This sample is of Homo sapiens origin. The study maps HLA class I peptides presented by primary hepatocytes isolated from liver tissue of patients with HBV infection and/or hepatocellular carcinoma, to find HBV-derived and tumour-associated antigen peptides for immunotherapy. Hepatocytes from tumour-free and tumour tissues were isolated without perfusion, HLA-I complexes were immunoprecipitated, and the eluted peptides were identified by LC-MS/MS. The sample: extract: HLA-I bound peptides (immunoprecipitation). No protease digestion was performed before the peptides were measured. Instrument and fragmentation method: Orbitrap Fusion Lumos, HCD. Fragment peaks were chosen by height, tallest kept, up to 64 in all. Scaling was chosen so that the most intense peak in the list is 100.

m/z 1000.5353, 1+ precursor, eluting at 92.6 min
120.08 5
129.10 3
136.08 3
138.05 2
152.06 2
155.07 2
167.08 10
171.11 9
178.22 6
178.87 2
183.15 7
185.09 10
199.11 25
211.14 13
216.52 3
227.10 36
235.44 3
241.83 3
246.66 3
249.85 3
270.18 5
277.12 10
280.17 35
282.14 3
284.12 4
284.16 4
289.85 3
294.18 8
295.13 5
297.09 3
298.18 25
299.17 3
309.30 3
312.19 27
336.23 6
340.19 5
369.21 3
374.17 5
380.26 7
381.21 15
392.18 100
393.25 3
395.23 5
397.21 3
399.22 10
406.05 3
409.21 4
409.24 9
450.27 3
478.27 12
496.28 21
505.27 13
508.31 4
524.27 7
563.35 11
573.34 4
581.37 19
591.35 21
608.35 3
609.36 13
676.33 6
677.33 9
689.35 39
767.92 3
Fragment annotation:
m/z 392.18: y3
m/z 689.35: y6
m/z 227.10: internal PE
m/z 280.17: internal IPS-H2O
m/z 312.19: b3
m/z 298.18: internal IPS
m/z 199.11: b2
m/z 591.35: b6-H2O
m/z 496.28: b5
m/z 581.37: a6
m/z 609.36: b6
m/z 505.27: y4
m/z 211.14: internal PI
m/z 478.27: b5-H2O
m/z 185.09: internal PS
m/z 277.12: y2-H2O
m/z 167.08: internal PS-H2O
m/z 171.11: a2
m/z 409.24: b4
m/z 524.27: internal PSLPE
m/z 183.15: internal PI-CO
m/z 120.08: imm F
m/z 295.13: y2
m/z 395.23: internal PIPS
m/z 374.17: y3-H2O
m/z 340.19: internal LPE
m/z 508.31: internal PIPSL
Top hit: TPIPSLPEF
Confidence: secure
PTMs: none
Precursor error: +0.3 ppm
Matched intensity: 75%
Backbone bonds with an ion: 6 of 8
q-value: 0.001
Protein match: Tensin-1 (TNS1, Q9HBL0)
Order taken from the database: T1-P2, E8-F9